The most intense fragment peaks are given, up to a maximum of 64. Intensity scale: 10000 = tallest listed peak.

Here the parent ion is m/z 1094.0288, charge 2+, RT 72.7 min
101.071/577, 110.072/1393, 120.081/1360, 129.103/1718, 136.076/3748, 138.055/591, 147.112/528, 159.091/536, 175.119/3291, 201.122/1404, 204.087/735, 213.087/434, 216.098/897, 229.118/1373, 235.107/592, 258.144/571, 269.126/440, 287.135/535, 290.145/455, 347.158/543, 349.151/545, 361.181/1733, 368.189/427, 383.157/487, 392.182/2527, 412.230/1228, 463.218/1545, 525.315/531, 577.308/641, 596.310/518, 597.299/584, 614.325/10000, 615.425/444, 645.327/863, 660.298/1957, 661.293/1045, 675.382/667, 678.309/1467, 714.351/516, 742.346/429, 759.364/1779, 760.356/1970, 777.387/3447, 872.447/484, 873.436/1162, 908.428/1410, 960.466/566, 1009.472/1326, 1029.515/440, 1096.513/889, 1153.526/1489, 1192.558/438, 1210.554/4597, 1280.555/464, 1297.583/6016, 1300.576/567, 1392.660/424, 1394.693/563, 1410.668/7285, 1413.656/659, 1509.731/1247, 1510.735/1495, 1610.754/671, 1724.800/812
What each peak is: 120.081 is F immonium, 136.076 is Y immonium, 175.119 is y1, 201.122 is a2, 216.098 is internal NT, 229.118 is b2, 235.107 is internal YA, 258.144 is internal LSG, 269.126 is internal ANT-H2O, 287.135 is internal ANT, 290.145 is y2, 349.151 is internal YAN, 361.181 is y3, 392.182 is b3, 463.218 is b4, 596.310 is y6-H2O, 597.299 is y6-NH3, 614.325 is y6, 660.298 is b6-H2O, 678.309 is b6, 759.364 is b7-H2O, 760.356 is b7-NH3, 777.387 is b7, 872.447 is b8-H2O, 873.436 is b8-NH3, 908.428 is y8, 960.466 is b9-NH3, 1009.472 is y9, 1096.513 is y10, 1153.526 is y11, 1210.554 is y12, 1280.555 is y13-NH3, 1297.583 is y13, 1392.660 is y14-H2O, 1410.668 is y14, 1509.731 is y15, 1510.735 is y15 13C
Assignment: DLYANTVLSGGSTM(+15.99)FPGVADR
Conf.: very strong, 99%
Also possible: none
Elemental formula: C94H147N25O33S | Calculated mass: 2186.0314 Da | Cleavages seen: 15 of 20 | Measured neutral mass: 2186.043 Da

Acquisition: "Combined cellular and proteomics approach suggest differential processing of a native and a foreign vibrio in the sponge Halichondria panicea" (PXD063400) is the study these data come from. Experimental condition: organism: Halichondria panicea; material: dissociated sponge cells. Protein digestion was performed with trypsin. MS instrument: Q Exactive Plus | fragmentation: HCD.